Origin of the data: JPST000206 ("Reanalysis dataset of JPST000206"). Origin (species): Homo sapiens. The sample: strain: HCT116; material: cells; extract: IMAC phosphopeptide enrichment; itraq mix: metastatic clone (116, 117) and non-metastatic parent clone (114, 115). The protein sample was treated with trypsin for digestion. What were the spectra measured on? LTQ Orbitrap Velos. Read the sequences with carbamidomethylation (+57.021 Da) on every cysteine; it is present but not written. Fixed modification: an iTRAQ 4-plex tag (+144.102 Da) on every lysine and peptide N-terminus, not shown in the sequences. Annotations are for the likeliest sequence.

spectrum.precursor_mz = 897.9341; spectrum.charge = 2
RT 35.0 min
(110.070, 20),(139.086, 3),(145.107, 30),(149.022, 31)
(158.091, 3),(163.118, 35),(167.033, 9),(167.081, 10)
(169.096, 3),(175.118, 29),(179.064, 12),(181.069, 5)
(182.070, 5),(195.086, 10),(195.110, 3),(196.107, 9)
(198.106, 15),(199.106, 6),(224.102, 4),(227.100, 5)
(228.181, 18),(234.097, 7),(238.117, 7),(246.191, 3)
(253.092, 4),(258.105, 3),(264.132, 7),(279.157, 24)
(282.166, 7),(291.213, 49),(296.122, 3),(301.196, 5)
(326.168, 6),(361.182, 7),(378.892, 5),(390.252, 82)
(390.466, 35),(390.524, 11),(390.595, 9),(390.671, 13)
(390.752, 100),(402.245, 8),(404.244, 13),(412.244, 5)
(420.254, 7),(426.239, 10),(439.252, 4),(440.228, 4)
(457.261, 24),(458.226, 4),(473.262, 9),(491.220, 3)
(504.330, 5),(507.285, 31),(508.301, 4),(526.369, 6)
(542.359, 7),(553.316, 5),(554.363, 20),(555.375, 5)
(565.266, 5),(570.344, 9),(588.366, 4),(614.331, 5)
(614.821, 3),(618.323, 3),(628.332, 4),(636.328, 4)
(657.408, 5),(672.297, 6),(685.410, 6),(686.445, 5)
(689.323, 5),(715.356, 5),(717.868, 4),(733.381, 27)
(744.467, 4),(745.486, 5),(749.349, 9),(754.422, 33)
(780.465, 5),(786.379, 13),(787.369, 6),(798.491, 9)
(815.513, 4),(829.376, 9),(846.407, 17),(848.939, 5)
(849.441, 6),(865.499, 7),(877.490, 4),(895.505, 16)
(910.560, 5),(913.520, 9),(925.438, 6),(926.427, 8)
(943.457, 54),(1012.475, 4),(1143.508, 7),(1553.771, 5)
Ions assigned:
175.118: y1
361.182: y3
565.266: y5
749.349: y7
846.407: y8
943.457: y9
282.166: b1
554.363: b2
685.410: b3
158.091: y1-NH3
491.220: y4-NH3
829.376: y8-NH3
925.438: y9-H2O
926.427: y9-NH3
1012.475: y10-H3PO4
1143.508: y11-H3PO4
754.422: b4-H3PO4
526.369: a2
657.408: a3
848.939: precursor-H3PO4 2+
110.070: immonium H
145.107: whole tag
555.375: b2 iso1
849.441: precursor-H3PO4 2+ iso1
Peptide: HKMS(ph)PPPSGFGER
Posterior probability: 0.99
Calculated mass: 1793.8528 Da; Error: +0.5 ppm; Explained intensity: 26%; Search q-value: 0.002; Species: Homo sapiens